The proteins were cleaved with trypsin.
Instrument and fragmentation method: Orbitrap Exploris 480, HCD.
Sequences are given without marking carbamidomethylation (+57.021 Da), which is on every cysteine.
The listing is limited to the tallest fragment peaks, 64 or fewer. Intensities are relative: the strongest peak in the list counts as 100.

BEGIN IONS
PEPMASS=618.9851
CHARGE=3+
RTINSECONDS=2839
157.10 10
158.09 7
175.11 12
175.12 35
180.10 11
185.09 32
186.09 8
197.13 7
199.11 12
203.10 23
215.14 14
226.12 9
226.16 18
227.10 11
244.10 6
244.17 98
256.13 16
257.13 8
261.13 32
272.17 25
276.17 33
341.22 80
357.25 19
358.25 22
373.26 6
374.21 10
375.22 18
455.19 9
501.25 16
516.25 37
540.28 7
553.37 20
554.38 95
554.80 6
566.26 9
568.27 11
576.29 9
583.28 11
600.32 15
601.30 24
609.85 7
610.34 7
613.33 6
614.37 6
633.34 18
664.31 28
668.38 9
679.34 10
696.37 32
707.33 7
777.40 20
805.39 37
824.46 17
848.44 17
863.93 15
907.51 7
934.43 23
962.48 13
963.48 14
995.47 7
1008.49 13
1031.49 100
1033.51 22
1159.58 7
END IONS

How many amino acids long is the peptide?
The peptide is 16 residues long.

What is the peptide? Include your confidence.
KPQDNLKPEGDMEVVR (prob. 0.99)

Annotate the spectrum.
158.09 y(1)-17, 226.12 b(4)-18(2+), 226.16 b(2), 373.26 y(3), 455.19 PQDN internal, 516.25 y(9)(2+), 566.26 b(5)-17, 568.27 PQDNL internal, 576.29 y(15)(3+), 583.28 b(5), 633.34 y(5), 668.38 a(6), 679.34 b(6)-17, 696.37 b(6), 805.39 y(7), 824.46 b(7), 863.93 y(15)(2+), 934.43 y(8), 1031.49 y(9), 1159.58 y(10)
Probable second peptide in the scan: TTANAIYCPPK, 2+, precursor 618.31. Ions: 203.10 b(2), 244.17 y(2), 341.22 y(3), 501.25 y(4), 664.31 y(5), 777.40 y(6), 848.44 y(7), 962.48 y(8), 1033.51 y(9)